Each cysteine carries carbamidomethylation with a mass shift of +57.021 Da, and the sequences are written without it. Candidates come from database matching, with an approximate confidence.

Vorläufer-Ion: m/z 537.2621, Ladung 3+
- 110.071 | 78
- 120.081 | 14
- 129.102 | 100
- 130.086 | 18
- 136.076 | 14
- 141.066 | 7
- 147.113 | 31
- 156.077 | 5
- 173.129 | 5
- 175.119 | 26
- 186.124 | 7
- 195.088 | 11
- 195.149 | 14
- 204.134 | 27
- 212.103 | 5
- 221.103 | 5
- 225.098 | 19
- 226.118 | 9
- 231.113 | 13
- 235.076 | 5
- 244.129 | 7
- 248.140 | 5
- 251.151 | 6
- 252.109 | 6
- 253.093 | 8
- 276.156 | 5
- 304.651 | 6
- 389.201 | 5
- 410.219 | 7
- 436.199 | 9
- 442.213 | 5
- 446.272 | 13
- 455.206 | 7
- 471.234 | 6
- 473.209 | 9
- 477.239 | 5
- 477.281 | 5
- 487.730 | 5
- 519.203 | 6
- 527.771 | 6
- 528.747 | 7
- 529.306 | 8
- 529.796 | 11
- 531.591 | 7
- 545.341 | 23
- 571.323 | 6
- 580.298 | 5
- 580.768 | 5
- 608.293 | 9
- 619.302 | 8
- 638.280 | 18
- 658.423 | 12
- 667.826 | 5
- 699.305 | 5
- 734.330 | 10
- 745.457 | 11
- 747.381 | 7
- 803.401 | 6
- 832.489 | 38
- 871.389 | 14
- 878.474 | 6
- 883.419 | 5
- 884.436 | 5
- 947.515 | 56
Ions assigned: 129.102 (y1-H2O); 110.071 (immonium H); 147.113 (y1); 204.134 (y2); 130.086 (y1-NH3); 871.389 (y8); 120.081 (immonium F); 734.330 (y7); 608.293 (b5-H2O); 436.199 (y8^2); 619.302 (y6); 186.124 (y2-H2O); 531.591 (p-NH3^3); 304.651 (b5-H2O^2); 471.234 (b4-H2O); 667.826 (y12^2); 248.140 (a2); 487.730 (b8-NH3^2)
Rank 1: QFVNHIHDATQDGK (fairly high)
Modified residues: none
Chemical formula: C69H104N22O23
Monoisotopic mass: 1608.7645 Da
Explained intensity: 43%
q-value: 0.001
Order not shown by the fragments: Q1-F2, V3-I6, A9-D12

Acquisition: Digestion was done with trypsin. The instrument was Orbitrap Exploris 480, and the fragmentation method was HCD.